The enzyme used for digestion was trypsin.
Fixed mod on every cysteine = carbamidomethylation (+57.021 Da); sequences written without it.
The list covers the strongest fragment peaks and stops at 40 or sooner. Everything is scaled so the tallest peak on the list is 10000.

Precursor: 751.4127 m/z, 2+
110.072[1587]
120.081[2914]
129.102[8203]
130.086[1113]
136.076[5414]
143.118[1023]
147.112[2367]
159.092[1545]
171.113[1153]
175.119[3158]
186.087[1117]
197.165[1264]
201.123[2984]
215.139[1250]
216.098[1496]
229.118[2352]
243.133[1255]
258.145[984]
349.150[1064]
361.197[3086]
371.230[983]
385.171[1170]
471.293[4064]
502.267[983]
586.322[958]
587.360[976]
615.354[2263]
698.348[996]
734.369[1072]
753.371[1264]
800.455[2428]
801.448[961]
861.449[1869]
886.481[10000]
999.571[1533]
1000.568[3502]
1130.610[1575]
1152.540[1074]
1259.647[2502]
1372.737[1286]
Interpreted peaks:
147.112 y(1) +K
471.293 y(4) +PVQ
586.322 y(5) +D
800.455 y(7) +TI
1000.568 y(9) +TV
229.118 b(2) +DL
129.102 y(1)-H2O
130.086 y(1)-NH3
258.145 y(2)-NH3
385.171 b(4)-H2O
201.123 a(2)
ID: DLSSVTVTIDPVQK
Est. probability: 0.90
Other contenders: none close
Modifications: none
Intensity explained: 35%
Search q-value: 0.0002
Measured neutral mass: 1500.811 Da
Residues the ladder does not order: D1-L2, S3-V5, T6-V7, T8-I9, P11-Q13